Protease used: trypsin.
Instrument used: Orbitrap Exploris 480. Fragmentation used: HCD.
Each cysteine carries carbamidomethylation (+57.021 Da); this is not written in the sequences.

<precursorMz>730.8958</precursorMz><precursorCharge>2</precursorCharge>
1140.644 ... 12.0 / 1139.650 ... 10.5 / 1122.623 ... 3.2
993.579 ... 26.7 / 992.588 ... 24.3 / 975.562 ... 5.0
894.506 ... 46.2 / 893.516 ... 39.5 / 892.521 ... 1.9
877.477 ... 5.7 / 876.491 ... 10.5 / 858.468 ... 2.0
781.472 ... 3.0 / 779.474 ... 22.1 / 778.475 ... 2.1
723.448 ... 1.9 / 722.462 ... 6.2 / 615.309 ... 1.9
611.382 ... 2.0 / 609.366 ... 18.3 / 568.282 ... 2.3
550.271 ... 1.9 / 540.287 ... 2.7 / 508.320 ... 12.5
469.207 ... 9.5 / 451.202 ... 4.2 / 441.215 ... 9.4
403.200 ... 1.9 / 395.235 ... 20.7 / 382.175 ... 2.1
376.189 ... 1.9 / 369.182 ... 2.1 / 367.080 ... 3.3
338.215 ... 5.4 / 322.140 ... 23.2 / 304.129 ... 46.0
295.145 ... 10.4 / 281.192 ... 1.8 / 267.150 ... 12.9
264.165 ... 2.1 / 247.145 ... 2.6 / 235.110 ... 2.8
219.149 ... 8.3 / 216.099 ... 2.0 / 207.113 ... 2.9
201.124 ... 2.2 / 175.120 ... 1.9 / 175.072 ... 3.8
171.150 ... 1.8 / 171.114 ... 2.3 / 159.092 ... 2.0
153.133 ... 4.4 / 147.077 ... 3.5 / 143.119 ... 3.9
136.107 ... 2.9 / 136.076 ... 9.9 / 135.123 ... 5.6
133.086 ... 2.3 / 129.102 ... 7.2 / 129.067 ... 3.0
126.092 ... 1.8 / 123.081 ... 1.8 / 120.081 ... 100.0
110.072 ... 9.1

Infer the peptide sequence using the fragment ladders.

The neutral mass of the precursor (m/z 730.8958, 2+) is 1459.777 Da.

y fragments, read from the C-terminus, starting with one water and one proton (19.018):
y1 153.133: +134.115 = K(+6.02)
y2 281.192: +128.059 = Q
y3 338.215: +57.023 = G
y4 395.235: +57.020 = G
y5 508.320: +113.085 = L/I
y6 609.366: +101.046 = T
y7 722.462: +113.096 = L/I
y8 779.474: +57.012 = G
y9 893.516: +114.042 = N
y10 992.588: +99.072 = V
y11 1139.650: +147.062 = F
Beyond the last y ion, up to the whole peptide (MH+): 321.13 = a stretch that the mass alone does not identify

b series, N-terminal residue first, counted from a proton (1.007):
b2 175.072: +174.065 = perhaps S + S
b3 322.140: +147.068 = F
b4 469.207: +147.067 = F
b5 568.282: +99.075 = V

What the steps support is <gap 174.065>FFVNGLTLGGQK(+6.02); they leave the rest open. Mass does not tell L from I, so L stands for either.

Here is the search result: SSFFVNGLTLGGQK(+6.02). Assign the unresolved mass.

- SS: calculated 174.064, observed 174.065
The whole peptide comes to 1459.777 Da, against 1459.777 measured.

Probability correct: 0.99
Peaks accounted for:
  120.08 imm(F)
  135.12 y1-H2O+
  136.11 y1-NH3+
  143.12 internal-GL-CO
  147.08 a2+
  153.13 y1+
  171.11 internal-GL
  175.07 b2+
  207.11 internal-SF-CO
  219.15 internal-FV-CO
  235.11 internal-SF
  247.15 internal-FV
  264.17 y2-NH3+
  267.15 internal-FF-CO
  281.19 y2+
  295.15 internal-FF
  304.13 b3-H2O+
  322.14 b3+
  338.22 y3+
  382.18 internal-SFF
  395.24 y4+
  441.22 a4+
  451.20 b4-H2O+
  469.21 b4+
  508.32 y5+
  540.29 a5+
  550.27 b5-H2O+
  568.28 b5+
  609.37 y6+
  722.46 y7+
  779.47 y8+
  876.49 y9-NH3+
  893.52 y9+
  975.56 y10-NH3+
  992.59 y10+
  1122.62 y11-NH3+
  1139.65 y11+
  1140.64 y11+ M+1